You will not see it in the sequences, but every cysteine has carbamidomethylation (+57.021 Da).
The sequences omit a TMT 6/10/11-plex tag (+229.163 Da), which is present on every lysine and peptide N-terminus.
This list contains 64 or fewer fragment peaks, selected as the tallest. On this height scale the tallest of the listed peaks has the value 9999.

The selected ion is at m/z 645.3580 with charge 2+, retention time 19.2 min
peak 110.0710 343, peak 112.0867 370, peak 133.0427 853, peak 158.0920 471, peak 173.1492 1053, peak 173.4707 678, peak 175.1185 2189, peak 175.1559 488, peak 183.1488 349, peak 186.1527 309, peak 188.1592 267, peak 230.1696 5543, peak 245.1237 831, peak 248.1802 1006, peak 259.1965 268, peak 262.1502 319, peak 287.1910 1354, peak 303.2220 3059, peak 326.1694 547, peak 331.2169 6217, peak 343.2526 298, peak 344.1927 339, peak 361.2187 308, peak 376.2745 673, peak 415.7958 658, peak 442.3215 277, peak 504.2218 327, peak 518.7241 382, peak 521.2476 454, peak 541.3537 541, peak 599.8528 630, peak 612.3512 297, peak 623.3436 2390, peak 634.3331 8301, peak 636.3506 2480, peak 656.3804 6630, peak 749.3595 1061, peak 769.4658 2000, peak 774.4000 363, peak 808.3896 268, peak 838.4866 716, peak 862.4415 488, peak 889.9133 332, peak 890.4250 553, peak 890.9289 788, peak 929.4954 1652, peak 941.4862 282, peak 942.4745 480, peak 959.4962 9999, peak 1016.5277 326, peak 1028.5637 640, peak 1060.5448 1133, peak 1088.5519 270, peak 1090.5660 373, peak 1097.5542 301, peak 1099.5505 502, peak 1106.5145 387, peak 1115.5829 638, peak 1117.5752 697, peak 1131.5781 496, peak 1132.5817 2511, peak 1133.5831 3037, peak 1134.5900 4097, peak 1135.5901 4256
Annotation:
  175.12 y1 +R
  262.15 y2 +S
  361.22 y3 +V
  521.25 y4 +C
  634.33 y5 +I
  749.36 y6 +D
  862.44 y7 +I
  959.50 y8 +P
  331.22 b1 +T
  541.35 b3 +PI
  656.38 b4 +D
  769.47 b5 +I
  929.50 b6 +C
  1028.56 b7 +V
  158.09 y1-NH3
  245.12 y2-NH3
  344.19 y3-NH3
  504.22 y4-NH3
  941.49 y8-H2O
  942.47 y8-NH3
  303.22 a1
  636.35 precursor-H2O++
  326.17 internal PID
  112.09 Imm-R-NH3
  133.04 Imm-C(cam)
  230.17 tag ion
Suggested sequence: TPIDICVSR
How sure: almost certain, 99%
Mods: only the fixed ones; Theoretical neutral mass: 1288.7012 Da; Explained intensity: 63%; Protein: Large ribosomal subunit protein uL15/eL18 domain-containing protein (CTHT_0072180, G0SFU6); Location: 177-185; Taxon: Chaetomium thermophilum

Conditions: Sample organism: Thermochaetoides thermophila. Sample details: strain: CGMCC 3.17990; material: mycelium; medium: CCM medium; time: 3 days growth; temperature: 30, 50 and 55 °C mixed in one TMT set; fraction: 9. Cleavage enzyme: trypsin. Mass spectrometer: Q Exactive Plus. Fragmentation method: HCD.